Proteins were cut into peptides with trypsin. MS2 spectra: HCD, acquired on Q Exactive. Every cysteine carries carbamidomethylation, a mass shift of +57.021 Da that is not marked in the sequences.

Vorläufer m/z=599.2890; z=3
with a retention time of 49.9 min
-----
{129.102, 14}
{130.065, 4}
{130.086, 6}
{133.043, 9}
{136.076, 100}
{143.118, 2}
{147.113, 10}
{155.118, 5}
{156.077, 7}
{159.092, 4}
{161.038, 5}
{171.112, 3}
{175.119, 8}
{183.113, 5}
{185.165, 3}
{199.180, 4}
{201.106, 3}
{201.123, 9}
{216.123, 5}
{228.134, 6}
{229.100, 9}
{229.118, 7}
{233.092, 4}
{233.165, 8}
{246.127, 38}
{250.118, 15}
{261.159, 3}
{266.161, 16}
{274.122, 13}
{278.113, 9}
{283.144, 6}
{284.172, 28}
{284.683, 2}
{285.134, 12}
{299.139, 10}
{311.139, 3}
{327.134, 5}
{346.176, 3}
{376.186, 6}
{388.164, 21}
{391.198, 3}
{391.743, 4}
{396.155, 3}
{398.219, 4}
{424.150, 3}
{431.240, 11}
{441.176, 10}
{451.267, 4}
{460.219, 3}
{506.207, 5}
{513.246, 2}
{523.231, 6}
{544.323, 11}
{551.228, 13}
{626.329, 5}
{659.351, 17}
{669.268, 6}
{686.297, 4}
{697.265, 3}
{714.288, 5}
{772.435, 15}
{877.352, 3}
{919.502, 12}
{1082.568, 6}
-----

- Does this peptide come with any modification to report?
  No modifications to list.

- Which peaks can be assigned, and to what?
    147.113 y1+ +K
  284.172 y2+ +H
  431.240 y3+ +F
  216.123 y3++
  544.323 y4+ +L
  659.351 y5+ +D
  772.435 y6+ +L
  919.502 y7+ +F
  1082.568 y8+ +Y
  274.122 b2+ +CL
  388.164 b3+ +N
  551.228 b4+ +Y
  714.288 b5+ +Y
  877.352 b6+ +Y
  129.102 y1-H2O+
  130.086 y1-NH3+
  266.161 y2-H2O+
  697.265 b5-NH3+
  133.043 a1+
  246.127 a2+
  523.231 a4+
  686.297 a5+
  201.123 internal LD-CO
  228.134 internal LN
  229.118 internal LD
  233.165 internal FL-CO
  250.118 internal NY-CO
  261.159 internal FL
  278.113 internal NY
  283.144 internal YF-CO
  285.134 internal FH
  299.139 internal YY-CO
  311.139 internal YF
  327.134 internal YY
  376.186 internal FLD
  391.198 internal LNY
  398.219 internal LFH
  441.176 internal NYY
  513.246 internal DLFH
  136.076 immonium Y

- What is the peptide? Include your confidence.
  CLNYYYFLDLFHK
Conf.: firm